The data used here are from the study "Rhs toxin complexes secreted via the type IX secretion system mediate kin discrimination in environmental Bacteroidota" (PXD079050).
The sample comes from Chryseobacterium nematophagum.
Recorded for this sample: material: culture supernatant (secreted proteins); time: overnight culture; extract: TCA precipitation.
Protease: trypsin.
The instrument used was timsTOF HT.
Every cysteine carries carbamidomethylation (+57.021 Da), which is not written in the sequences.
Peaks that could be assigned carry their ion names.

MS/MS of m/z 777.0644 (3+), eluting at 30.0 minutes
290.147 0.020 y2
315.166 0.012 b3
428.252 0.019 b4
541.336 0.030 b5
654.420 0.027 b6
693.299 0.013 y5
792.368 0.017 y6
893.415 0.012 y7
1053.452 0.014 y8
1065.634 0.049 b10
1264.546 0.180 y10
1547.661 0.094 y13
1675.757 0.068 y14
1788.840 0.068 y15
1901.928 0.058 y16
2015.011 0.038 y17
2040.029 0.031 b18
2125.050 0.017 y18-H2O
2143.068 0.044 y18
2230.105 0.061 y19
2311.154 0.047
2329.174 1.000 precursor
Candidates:
1. VSQLLIKPADPNCTVCKDDR (99%)
Formula: C97H165N29O33S2; Monoisotopic mass: 2328.1566 Da; Precursor mass error: +6.3 ppm; Matched intensity: 98%; Bonds covered: 13 of 19; Protein: DUF2147 domain-containing protein (D1631_06540, A0A3M7L9J9); Neutral mass: 2328.171 Da